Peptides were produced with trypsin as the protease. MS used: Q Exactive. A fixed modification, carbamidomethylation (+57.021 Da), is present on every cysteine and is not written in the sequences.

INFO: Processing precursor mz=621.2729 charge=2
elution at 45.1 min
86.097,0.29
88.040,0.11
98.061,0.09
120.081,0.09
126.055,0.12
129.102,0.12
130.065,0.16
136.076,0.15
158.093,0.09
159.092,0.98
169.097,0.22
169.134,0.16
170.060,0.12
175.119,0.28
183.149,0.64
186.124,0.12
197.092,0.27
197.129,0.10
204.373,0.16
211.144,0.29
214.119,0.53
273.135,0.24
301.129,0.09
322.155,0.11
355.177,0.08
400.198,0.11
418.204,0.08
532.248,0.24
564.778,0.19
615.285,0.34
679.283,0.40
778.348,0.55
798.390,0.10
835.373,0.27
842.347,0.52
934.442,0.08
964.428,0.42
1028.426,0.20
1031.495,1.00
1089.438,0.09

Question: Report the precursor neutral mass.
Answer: 1240.531 Da, the result of (m/z minus 1.00728) times 2.

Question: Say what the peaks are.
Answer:
ion	m/z
y1	175.119
y3	418.204
y4	532.248
y5	679.283
y6	842.347
y7	1028.426
b2	214.119
b3	400.198
y1-NH3	158.093
y5-CH4SO	615.285
y6-CH4SO	778.348
y7-CH4SO	964.428
b2-NH3	197.092
a2	186.124
imm. Y	136.076
imm. W	159.092

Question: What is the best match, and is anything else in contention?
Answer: VNWYM(ox)NNER
Estimated confidence: 99%

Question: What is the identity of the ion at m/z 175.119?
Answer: m/z 175.119 is identified as y1, representing the last residue (R), charge 1+.

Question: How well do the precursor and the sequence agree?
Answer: Since the calculated m/z is 621.2720, the error works out to +1.4 ppm.

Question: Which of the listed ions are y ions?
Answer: y1, y3, y4, y5, y6 and y7.

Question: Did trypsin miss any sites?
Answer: It has none.